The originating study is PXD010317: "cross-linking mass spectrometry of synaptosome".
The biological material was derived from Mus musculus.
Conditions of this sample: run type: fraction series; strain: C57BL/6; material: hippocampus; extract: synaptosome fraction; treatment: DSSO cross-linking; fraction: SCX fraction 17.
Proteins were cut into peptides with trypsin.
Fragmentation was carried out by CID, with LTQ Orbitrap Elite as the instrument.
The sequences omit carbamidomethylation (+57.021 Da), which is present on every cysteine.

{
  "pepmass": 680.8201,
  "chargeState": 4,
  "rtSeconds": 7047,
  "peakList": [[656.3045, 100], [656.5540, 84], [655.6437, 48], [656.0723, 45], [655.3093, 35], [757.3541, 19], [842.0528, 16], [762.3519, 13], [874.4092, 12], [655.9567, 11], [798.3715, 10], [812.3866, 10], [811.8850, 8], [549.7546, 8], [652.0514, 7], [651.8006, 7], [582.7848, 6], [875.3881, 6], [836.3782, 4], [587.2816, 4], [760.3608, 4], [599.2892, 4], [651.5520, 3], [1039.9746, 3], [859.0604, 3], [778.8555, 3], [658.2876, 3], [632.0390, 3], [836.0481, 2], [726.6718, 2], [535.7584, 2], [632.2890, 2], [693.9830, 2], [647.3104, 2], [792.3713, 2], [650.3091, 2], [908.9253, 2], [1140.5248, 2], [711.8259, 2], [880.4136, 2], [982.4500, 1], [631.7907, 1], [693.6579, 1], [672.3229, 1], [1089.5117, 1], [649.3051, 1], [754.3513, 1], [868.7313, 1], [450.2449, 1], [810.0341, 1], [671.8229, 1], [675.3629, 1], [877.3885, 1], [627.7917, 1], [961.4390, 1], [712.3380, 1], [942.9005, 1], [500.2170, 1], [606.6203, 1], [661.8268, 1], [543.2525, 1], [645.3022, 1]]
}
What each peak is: 675.3629 [y6], 582.7848 [y9++], 647.3104 [y10++], 711.8259 [y11++], 762.3519 [y12++], 811.8850 [y13++], 880.4136 [y14++], 587.2816 [y14+++], 908.9253 [y15++], 982.4500 [y16++], 655.3093 [y16+++], 1039.9746 [y17++], 693.6579 [y17+++], 1089.5117 [y18++], 726.6718 [y18+++], 760.3608 [y19+++], 798.3715 [y20+++], 842.0528 [y21+++], 631.7907 [y21++++], 874.4092 [y22+++], 543.2525 [b5], 757.3541 [b7], 961.4390 [b9], 549.7546 [b10++], 599.2892 [b11++], 778.8555 [b14++], 658.2876 [internal PMNTVD], 632.0390 [y21++++ isotope], 632.2890 [y21++++ 2nd isotope], 655.6437 [y16+++ isotope], 812.3866 [y13++ isotope]
Best match: VPMNTVDFGHVTEEW[Dioxidation]RDLQSAEK
Probability: 0.85
Alternative assignments: none
Theoretical neutral mass: 2719.2548 Da; Share of listed intensity explained: 43%; Backbone bonds with an ion: 15 of 22; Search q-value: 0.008; Neutral mass: 2719.251 Da; Order taken from the database: W15-D17, L18-K23